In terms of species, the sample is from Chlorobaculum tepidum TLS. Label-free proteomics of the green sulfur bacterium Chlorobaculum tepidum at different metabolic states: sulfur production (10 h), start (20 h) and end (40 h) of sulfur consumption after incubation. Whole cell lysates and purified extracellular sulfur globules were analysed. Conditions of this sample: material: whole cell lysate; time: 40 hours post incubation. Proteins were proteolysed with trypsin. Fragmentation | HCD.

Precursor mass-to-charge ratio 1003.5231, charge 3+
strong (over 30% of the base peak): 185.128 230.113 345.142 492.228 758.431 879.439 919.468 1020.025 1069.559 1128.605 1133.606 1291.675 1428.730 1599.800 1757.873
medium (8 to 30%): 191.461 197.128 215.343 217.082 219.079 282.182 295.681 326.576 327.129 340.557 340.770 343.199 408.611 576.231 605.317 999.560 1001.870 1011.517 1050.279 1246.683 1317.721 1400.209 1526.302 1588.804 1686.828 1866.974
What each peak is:
| m/z | ion |
|---|---|
| 1020.03 | y18^2 |
| 230.11 | internal TQ |
| 1757.87 | y15 |
| 1291.68 | y10 |
| 345.14 | internal TQD |
| 1428.73 | y11 |
| 758.43 | y6 |
| 1128.61 | y9 |
| 879.44 | y15^2 |
| 1069.56 | y19^2 |
| 185.13 | b2 |
| 1599.80 | y13 |
| 327.13 | internal TQD-H2O |
| 1011.52 | y18-NH3^2 |
| 343.20 | internal TQL |
| 1686.83 | y14 |
| 282.18 | internal PAI |
| 197.13 | internal VP |
| 217.08 | internal DT |
ID: LATQDTQLVPAIASGNHYELQGWQIVR
Confidence: 90%
Modifications: none
Chemical formula: C134H210N38O41
Calculated monoisotopic mass: 3007.5516 Da
Bond coverage: 10 of 26
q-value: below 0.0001
Species: Chlorobaculum tepidum
Order not fixed by the main ion series: L1-A2, T3-L8, P10-I12, G15-N16, E19-Q21, G22-R27
Likely co-fragmented peptide: AM(ox)LEDIAILTGGTVISEEK, 2+, precursor 1003.52. Ions: b2 219.08, y4 492.23, b5 576.23, y5 605.32, y9 919.47, y11 1133.61, y12 1246.68, y13 1317.72